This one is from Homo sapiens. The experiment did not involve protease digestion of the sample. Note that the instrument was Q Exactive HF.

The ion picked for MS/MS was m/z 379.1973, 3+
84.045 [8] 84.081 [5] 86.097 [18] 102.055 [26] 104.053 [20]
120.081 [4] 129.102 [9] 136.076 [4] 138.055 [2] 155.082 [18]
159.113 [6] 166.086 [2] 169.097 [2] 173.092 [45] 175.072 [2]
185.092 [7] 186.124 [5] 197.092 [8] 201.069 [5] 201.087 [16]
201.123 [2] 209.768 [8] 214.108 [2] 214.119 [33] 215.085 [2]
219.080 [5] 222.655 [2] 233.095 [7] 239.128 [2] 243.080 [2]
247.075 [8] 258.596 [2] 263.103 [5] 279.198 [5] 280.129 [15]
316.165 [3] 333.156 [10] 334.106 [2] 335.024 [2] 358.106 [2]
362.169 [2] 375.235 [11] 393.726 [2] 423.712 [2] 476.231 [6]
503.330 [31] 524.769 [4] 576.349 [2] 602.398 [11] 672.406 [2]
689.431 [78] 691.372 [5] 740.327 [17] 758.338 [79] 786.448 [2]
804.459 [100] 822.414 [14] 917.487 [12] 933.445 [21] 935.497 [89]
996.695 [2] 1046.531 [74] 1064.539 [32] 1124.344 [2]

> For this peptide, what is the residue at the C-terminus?
Leucine or isoleucine, L/I.

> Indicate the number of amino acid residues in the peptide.
Peptide length = 10 residues.

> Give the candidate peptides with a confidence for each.
1) AEMDSVKRSL	99%

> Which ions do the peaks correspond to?
84.05 [immonium E-H2O], 84.08 [immonium K-NH3], 86.10 [immonium L/I], 102.06 [immonium E], 104.05 [immonium M], 173.09 [a2], 201.09 [b2], 201.12 [y2-H2O], 219.08 [int. MD-CO], 247.08 [int. MD], 334.11 [int. MDS], 375.24 [y3], 393.73 [y7-H2O++], 503.33 [y4], 602.40 [y5], 672.41 [y6-NH3], 689.43 [y6], 786.45 [y7-H2O], 804.46 [y7], 917.49 [y8-H2O], 935.50 [y8], 1046.53 [y9-H2O], 1064.54 [y9]

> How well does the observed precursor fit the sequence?
theoretical_mz=379.1974; error=-0.2 ppm.